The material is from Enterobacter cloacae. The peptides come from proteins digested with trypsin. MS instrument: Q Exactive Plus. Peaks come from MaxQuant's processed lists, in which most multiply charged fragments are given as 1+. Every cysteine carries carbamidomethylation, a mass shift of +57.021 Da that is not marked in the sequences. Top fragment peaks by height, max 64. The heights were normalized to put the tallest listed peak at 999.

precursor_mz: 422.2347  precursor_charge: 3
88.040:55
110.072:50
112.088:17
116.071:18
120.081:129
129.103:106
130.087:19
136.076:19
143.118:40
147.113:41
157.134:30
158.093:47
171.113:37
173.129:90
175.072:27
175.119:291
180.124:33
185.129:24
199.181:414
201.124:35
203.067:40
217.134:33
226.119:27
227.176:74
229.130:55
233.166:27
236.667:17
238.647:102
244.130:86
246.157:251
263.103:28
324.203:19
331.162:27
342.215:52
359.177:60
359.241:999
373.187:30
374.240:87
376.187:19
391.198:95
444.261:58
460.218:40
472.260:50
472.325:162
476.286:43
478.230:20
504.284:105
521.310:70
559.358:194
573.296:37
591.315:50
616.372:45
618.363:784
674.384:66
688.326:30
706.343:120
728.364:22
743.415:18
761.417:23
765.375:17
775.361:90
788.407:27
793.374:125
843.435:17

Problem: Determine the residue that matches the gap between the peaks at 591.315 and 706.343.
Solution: Peak-to-peak difference 115.028; matches aspartate (D), residue mass 115.027.

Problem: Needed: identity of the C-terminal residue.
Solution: Arginine, i.e. R.

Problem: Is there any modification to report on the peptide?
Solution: No, nothing to report.

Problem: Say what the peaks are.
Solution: imm. D = 88.040, imm. R-NH3 = 112.088, imm. F = 120.081, LA-CO internal = 157.134, y1-NH3 = 158.093, IS-CO internal = 173.129, SD-CO internal = 175.072, y1 = 175.119, y3(2+) = 180.124, LA internal = 185.129, IL-CO internal = 199.181, IS internal = 201.124, SD internal = 203.067, b2-H2O = 226.119, IL internal = 227.176, y2-NH3 = 229.130, y4(2+) = 236.667, b2 = 244.130, y2 = 246.157, DF internal = 263.103, y3-NH3 = 342.215, y3 = 359.241, b3-H2O = 373.187, DFI internal = 376.187, b3 = 391.198, y4 = 472.325, a4 = 476.286, b4 = 504.284, y5 = 559.358, b5 = 591.315, y6 = 674.384, b6-H2O = 688.326, b6 = 706.343, y7 = 761.417, a7 = 765.375, b7-H2O = 775.361, b7 = 793.374

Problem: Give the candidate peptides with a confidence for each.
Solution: KDFISDSILAR
Probability: 0.99

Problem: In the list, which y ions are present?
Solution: y1, y2, y3, y4, y5, y6 and y7.

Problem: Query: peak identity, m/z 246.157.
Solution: For m/z 246.157, the assignment is y2: the last 2 residues (AR), charge 1+.

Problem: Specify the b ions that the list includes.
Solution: b2, b3, b4, b5, b6 and b7.

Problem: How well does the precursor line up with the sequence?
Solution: A theoretical m/z of 422.2347 puts the error at 0.0 ppm.